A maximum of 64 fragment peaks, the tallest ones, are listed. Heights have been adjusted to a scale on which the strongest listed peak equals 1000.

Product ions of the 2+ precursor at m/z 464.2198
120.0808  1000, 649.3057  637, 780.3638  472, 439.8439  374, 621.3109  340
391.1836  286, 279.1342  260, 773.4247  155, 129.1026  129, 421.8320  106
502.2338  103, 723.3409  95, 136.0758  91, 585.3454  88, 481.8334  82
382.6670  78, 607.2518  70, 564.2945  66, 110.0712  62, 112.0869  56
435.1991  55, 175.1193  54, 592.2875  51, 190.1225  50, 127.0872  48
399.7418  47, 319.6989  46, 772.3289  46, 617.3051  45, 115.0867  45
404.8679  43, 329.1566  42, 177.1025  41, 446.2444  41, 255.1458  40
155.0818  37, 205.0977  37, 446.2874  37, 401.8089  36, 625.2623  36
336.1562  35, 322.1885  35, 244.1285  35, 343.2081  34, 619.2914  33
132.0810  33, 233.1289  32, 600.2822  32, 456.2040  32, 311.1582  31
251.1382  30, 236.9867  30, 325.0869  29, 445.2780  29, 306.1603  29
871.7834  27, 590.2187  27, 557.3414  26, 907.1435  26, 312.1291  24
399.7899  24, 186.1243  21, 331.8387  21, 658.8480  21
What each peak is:
y2 +PY 279.1342
y3 +G 336.1562
y7 723.3409
y8 +G 780.3638
b2 +FG 205.0977
b6 592.2875
b7 +G 649.3057
a2 177.1025
a7 621.3109
internal GP-CO 127.0872
internal GP 155.0818
immonium R-NH3 112.0869
immonium F 120.0808
immonium Y 136.0758
Candidates:
#1 FGGRSSGPY - near certain
PTMs: none
Molecular formula: C41H58N12O13
Monoisotopic mass: 926.4246 Da
Precursor mass error: +0.4 ppm
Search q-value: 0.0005
Precursor neutral mass: 926.425 Da

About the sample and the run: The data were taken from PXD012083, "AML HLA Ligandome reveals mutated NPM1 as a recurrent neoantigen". Organism of origin: Homo sapiens. Recorded for this sample: material: peripheral blood mononuclear cells; clinical group: acute myeloid leukemia; extract: HLA-bound peptides (immunoprecipitation). Take into account that no protease digestion was applied to these peptides. Fragmentation was carried out by HCD.